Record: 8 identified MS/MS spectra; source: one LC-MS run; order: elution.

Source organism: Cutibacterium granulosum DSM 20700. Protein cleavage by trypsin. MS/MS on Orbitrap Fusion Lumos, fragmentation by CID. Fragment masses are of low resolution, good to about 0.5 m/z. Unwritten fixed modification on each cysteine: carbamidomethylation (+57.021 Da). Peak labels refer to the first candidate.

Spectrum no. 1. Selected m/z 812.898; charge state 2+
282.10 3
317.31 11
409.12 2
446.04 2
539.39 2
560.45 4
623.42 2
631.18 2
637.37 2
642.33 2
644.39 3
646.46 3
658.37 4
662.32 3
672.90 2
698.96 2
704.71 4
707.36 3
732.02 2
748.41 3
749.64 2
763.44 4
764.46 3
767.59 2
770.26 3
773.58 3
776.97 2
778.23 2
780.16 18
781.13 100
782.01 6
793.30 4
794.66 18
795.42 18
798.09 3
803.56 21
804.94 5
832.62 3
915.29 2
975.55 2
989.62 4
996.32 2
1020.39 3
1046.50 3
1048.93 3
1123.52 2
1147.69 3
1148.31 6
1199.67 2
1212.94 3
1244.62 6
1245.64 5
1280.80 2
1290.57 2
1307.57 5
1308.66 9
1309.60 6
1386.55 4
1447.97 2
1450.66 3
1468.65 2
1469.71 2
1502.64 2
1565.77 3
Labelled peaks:
317.31  y3
409.12  b4-NH3
646.46  b6
803.56  prec-H2O²⁺
975.55  b10
1046.50  b11
1199.67  y12
1290.57  b13-H2O
1308.66  b13
1309.60  b13 isotope
1468.65  y15
1469.71  y15 isotope
Possible peptides: {"RVAVYGGGNTAM[Oxidation]DAAR": "90%"}

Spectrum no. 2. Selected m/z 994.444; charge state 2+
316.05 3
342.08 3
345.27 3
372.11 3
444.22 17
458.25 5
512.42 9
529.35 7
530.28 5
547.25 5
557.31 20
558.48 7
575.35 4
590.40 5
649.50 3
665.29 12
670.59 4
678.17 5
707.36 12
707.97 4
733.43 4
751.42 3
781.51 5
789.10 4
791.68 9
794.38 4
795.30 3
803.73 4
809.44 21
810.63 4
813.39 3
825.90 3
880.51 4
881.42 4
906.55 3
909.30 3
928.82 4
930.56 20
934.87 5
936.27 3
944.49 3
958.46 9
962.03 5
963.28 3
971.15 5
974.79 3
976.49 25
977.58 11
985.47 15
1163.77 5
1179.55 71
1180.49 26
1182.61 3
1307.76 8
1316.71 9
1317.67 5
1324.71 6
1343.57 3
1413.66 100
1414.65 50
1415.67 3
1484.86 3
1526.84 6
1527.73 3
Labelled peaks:
345.27  b4-H2O
444.22  b5-H2O
557.31  b6-H2O
558.48  b6-H2O isotope
575.35  b6
590.40  y10²⁺
665.29  y6
707.36  y12²⁺
781.51  a8
791.68  b8-H2O
794.38  y7
809.44  b8
810.63  b8 isotope
906.55  b9
985.47  prec-H2O²⁺
1179.55  y10
1180.49  y10 isotope
1316.71  y11
1317.67  y11 isotope
1413.66  y12
1414.65  y12 isotope
1526.84  y13
1527.73  y13 isotope
Possible peptides: {"GFGTVIPHPCQECSGEGR": "90%"}

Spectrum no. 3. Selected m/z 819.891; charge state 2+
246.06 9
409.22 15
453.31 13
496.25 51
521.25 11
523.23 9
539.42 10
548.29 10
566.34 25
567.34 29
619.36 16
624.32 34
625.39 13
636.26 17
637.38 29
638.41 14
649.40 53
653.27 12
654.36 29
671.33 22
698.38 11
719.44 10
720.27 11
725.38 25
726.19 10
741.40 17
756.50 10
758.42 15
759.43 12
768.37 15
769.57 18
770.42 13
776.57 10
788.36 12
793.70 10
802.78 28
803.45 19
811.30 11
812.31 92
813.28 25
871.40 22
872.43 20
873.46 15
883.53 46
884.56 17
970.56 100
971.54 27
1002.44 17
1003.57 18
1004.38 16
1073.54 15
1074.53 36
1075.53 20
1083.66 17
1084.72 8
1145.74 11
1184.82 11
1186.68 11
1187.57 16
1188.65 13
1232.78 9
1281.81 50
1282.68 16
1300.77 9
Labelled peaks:
409.22  y3
453.31  b4
496.25  y4
548.29  b5-H2O
566.34  b5
619.36  b6-H2O
637.38  b6
638.41  b6 isotope
768.37  b7
769.57  y15²⁺
871.40  y9
1002.44  y10
1073.54  y11
1186.68  y12
Possible peptides: {"TTHILAMGGGGFSM[Oxidation]SR": "90%"}

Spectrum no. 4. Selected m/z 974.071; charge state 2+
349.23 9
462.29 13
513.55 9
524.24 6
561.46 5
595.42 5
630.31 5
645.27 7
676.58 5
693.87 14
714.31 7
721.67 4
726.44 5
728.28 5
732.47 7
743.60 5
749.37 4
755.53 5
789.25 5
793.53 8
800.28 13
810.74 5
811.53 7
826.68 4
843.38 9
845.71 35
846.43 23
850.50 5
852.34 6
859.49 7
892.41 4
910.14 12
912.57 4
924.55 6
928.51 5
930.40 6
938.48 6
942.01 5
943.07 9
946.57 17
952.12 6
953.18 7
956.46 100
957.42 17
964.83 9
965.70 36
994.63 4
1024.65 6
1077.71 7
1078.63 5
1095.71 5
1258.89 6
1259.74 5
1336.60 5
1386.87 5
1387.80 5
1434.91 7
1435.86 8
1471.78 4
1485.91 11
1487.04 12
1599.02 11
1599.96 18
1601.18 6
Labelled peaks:
349.23  y3
462.29  y4
561.46  y5
693.87  b12²⁺
793.53  b7-NH3
800.28  b14²⁺
845.71  y15²⁺
910.14  y16²⁺
964.83  prec-H2O²⁺
994.63  b9
1024.65  y9
1077.71  b10-H2O
1095.71  b10
1258.89  b11
1259.74  b11 isotope
1386.87  b12
1387.80  b12 isotope
1434.91  y13
1435.86  y13 isotope
1485.91  b13
1487.04  b13 isotope
1599.02  b14
Possible peptides: {"KEVRPVTIATYQVITTK": "99%"}

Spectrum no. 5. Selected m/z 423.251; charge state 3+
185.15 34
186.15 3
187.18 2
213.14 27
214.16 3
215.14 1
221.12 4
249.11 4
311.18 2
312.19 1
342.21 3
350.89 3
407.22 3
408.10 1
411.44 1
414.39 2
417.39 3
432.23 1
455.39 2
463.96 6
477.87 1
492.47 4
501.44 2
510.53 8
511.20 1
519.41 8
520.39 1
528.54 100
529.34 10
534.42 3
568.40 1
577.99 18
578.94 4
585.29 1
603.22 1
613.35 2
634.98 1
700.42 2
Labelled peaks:
185.15  a2
213.14  b2
342.21  b3
350.89  y6²⁺
455.39  b4
463.96  y8²⁺
519.41  y9-H2O²⁺
528.54  y9²⁺
568.40  b5
577.99  y10²⁺
613.35  y5
700.42  y6
Possible peptides: {"IVELLSTSLHR": "99%"}

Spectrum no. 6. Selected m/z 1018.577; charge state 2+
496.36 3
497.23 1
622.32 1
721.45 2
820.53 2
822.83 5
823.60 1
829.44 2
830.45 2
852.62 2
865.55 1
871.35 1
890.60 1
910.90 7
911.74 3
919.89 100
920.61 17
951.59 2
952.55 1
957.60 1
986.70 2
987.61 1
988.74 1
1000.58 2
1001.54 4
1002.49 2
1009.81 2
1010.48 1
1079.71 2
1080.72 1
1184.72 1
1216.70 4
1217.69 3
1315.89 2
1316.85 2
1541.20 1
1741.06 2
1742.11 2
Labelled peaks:
496.36  y4
497.23  y4 isotope
820.53  b9
822.83  y15²⁺
919.89  y17²⁺
951.59  y8
957.60  b10
1009.81  prec-H2O²⁺
1184.72  b12
1216.70  y10
1217.69  y10 isotope
1315.89  y11
1316.85  y11 isotope
Possible peptides: {"VVPPGTGIVHQVNLEHLAR": "99%"}

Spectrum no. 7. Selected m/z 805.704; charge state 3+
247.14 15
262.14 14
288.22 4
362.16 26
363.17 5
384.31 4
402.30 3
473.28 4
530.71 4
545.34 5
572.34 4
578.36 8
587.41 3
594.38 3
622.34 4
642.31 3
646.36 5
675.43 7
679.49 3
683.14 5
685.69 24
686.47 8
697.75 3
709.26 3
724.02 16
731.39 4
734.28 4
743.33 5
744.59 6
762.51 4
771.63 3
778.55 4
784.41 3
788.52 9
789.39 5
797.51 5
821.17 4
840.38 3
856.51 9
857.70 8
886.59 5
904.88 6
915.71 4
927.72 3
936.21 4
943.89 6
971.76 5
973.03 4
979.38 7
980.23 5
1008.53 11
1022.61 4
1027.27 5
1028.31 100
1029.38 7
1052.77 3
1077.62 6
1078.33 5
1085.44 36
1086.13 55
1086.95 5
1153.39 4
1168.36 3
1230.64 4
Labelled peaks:
247.14  b2
262.14  y2
362.16  b3
363.17  b3 isotope
545.34  y5
685.69  y18³⁺
724.02  y19³⁺
788.52  a8 or b14-H2O²⁺
1077.62  b19²⁺
1085.44  y19²⁺
Possible peptides: {"FVDPADGNTYLYTHFEPADSR": "90%"}

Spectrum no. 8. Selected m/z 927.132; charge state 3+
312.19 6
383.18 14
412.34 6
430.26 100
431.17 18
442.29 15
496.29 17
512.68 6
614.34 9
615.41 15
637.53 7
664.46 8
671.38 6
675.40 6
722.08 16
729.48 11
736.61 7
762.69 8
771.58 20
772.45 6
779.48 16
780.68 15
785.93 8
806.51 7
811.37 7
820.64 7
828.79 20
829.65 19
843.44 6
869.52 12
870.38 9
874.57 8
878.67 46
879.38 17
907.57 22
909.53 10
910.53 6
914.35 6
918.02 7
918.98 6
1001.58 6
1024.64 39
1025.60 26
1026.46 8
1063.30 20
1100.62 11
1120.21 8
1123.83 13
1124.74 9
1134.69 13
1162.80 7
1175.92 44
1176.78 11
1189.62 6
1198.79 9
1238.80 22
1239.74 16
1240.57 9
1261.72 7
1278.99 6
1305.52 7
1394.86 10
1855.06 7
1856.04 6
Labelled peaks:
412.34  y4-H2O
430.26  y4
431.17  y4 isotope
614.34  y6
722.08  b14²⁺
729.48  y7
771.58  b15²⁺
828.79  y8 or b16²⁺
869.52  b17-H2O²⁺
878.67  b17²⁺
907.57  y9-H2O
1024.64  y10
1025.60  y10 isotope
1123.83  y11
1124.74  y11 isotope
1175.92  b23²⁺
1238.80  y12
1239.74  y12 isotope
1261.72  y24²⁺
1305.52  y25²⁺
1855.06  b18
1856.04  b18 isotope
Possible peptides: {"VASDVDFDAHTVGQVDVVPVDAIPADK": "90%"}